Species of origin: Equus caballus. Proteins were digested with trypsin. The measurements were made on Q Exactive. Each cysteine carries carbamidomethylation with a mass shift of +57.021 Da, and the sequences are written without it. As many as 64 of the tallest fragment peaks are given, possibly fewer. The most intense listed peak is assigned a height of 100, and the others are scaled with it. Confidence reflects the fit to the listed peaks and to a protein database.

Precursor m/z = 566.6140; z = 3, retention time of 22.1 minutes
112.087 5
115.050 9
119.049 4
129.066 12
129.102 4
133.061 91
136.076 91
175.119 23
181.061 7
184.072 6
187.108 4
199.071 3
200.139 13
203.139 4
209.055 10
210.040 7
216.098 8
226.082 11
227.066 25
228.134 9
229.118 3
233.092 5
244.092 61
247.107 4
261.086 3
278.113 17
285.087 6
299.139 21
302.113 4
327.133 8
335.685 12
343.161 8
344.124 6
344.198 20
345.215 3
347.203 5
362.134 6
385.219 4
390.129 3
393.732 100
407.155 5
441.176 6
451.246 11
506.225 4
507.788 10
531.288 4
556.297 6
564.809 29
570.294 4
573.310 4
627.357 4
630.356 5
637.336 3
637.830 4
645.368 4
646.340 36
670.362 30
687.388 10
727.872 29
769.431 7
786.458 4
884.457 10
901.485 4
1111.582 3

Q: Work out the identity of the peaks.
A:
y1: 175.119
y3: 347.203
y6: 687.388
y6++: 344.198
y7: 786.458
y7++: 393.732
y8: 901.485
y8++: 451.246
y9++: 507.788
y10++: 564.809
y11++: 646.340
y12++: 727.872
b2: 244.092
b3: 407.155
y5-NH3: 573.310
y6-NH3: 670.362
y6-NH3++: 335.685
y7-NH3: 769.431
y7-NH3++: 385.219
y8-NH3: 884.457
y10-NH3: 1111.582
y10-NH3++: 556.297
y11-H2O++: 637.336
y11-NH3++: 637.830
b2-H2O: 226.082
b2-NH3: 227.066
b3-NH3: 390.129
a2: 216.098
internal-NI-CO: 200.139
internal-NI: 228.134
internal-ID: 229.118
internal-YN: 278.113
internal-YY-CO: 299.139
internal-YY: 327.133
internal-NID: 343.161
internal-YYN: 441.176
internal-YNID: 506.225
immonium R-NH3: 112.087
immonium Y: 136.076

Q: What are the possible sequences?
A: DQYYNIDVPSRTAR 99%

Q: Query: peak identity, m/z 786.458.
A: m/z 786.458 represents y7, namely the last 7 residues (VPSRTAR), charge 1+.

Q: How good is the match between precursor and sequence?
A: The m/z should be 566.6129 in theory, so the error is +1.9 ppm.